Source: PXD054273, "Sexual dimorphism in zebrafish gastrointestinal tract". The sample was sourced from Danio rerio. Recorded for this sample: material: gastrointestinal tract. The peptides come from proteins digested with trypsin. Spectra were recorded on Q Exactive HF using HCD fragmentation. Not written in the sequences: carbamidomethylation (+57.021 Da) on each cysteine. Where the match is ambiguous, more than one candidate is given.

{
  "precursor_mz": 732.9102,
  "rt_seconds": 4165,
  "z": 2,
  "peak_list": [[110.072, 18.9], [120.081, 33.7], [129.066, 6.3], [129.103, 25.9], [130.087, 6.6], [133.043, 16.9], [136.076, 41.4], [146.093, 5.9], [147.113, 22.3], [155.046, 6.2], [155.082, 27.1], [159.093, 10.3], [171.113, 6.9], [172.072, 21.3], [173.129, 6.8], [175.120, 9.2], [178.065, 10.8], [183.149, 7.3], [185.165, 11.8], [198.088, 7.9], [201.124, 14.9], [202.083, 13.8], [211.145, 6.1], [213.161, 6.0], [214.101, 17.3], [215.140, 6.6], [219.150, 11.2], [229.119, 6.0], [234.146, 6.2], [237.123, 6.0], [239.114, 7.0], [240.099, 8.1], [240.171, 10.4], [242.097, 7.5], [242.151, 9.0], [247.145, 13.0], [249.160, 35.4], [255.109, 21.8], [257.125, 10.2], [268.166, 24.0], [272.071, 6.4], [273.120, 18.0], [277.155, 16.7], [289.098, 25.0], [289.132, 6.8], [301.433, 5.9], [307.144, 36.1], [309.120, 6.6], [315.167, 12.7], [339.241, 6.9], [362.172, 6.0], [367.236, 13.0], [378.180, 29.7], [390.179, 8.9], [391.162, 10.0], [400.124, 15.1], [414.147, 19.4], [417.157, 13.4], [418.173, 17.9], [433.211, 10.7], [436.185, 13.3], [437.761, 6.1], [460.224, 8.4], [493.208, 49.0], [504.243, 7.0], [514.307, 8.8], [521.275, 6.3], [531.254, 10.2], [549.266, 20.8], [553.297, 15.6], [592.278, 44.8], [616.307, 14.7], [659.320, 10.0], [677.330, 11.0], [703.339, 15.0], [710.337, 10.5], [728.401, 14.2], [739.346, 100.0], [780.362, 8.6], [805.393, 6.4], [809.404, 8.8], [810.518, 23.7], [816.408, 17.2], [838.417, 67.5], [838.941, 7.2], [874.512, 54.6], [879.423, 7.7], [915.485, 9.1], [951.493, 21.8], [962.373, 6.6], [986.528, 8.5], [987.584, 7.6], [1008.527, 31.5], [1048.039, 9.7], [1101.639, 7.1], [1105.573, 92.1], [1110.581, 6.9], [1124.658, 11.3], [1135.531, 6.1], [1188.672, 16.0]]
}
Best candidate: YLSNLPTGVM[Oxidation]LLK
Assignment confidence: fairly confident, 90%
PTMs: oxidation on M10
Chemical formula: C67H113N15O19S
Calculated mass: 1463.8058 Da
Protein's organism: Danio rerio
Peaks accounted for:
- y1, 147.113
- y8, 874.512
- y8²⁺, 437.761
- y10, 1101.639
- y11, 1188.672
- b2, 277.155
- y1-H2O, 129.103
- y1-NH3, 130.087
- b4-H2O, 460.224
- a2, 249.160
- imm Y, 136.076
Looks chimeric with: GNTYLQQCQPGLVFVDACK (3+, m/z 733.35): b2 172.072, b3 273.120, y2 307.144, y3 378.180, b4 436.185, y4 493.208, b5 549.266, y5 592.278, b6 677.330, y6 739.346, b7 805.393, y7 838.417, y9 1008.527, y10 1105.573